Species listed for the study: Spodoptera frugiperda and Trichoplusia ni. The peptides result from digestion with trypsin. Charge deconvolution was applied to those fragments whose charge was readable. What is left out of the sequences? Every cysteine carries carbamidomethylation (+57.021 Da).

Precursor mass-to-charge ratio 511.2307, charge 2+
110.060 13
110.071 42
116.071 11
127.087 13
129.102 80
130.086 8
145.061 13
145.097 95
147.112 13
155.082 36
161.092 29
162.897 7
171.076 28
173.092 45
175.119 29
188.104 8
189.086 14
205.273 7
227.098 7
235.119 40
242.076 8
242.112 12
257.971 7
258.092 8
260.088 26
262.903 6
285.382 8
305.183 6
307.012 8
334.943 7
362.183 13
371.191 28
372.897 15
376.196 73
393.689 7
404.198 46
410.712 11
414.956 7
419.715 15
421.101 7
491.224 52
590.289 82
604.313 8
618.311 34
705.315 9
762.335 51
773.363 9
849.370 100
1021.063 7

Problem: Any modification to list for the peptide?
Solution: No, nothing to report.

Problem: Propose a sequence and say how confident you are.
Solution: ATSGDVDSNR [99%]

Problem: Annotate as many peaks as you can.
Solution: 175.119 -> y1, 376.196 -> y3, 491.224 -> y4, 590.289 -> y5, 705.315 -> y6, 762.335 -> y7, 849.370 -> y8, 173.092 -> b2, 155.082 -> b2-H2O, 242.112 -> b3-H2O, 145.097 -> a2, 145.061 -> internal SG, 161.092 -> internal TS-CO, 171.076 -> internal TS-H2O, 189.086 -> internal TS, 242.076 -> internal SGD-H2O, 260.088 -> internal SGD

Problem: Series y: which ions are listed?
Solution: y1, y3, y4, y5, y6, y7 and y8.

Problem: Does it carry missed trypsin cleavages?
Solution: Missed cleavages: none.

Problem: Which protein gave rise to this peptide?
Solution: Eukaryotic translation initiation factor 5 (LOC118267830, A0A9R0DP28, Spodoptera frugiperda), residues 273 to 282; it is shared, with other genes numbering 1.